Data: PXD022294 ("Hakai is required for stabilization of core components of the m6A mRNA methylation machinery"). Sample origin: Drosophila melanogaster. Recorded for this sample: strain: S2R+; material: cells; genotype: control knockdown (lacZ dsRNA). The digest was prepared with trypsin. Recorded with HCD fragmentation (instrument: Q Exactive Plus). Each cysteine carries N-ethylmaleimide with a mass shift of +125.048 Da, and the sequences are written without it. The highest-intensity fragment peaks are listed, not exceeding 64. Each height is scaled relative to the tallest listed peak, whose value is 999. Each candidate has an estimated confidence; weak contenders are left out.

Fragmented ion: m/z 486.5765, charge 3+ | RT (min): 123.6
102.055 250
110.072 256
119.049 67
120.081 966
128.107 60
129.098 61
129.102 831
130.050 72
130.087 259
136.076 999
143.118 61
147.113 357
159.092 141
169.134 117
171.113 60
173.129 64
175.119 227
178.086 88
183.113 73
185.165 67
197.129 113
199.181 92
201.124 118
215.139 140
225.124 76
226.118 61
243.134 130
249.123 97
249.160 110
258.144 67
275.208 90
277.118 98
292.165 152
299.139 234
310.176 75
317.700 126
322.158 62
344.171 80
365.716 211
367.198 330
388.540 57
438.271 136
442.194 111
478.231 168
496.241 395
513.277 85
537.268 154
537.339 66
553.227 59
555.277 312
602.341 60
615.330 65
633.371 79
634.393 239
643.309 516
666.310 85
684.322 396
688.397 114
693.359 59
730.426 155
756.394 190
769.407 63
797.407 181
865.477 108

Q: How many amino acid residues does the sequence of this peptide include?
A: 12 residues in total.

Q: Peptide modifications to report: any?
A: No reportable modification.

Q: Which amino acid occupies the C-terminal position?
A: Lysine [K].

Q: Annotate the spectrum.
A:
- a1+, 102.06
- imm. F, 120.08
- y1-H2O+, 129.10
- y1-NH3+, 130.09
- imm. Y, 136.08
- y1+, 147.11
- internal LE-CO, 215.14
- internal LE-H2O, 225.12
- internal LE, 243.13
- internal FE-CO, 249.12
- internal FE, 277.12
- y2-H2O+, 292.17
- y2+, 310.18
- y5++, 322.16
- y3+, 367.20
- b4-H2O+, 442.19
- y4-H2O+, 478.23
- y4+, 496.24
- b5-H2O+, 555.28
- y5+, 643.31
- b6-H2O+, 684.32
- y6+, 756.39
- b7-H2O+, 797.41

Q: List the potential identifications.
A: ESDKLELFEGYK
Estimated probability: 0.99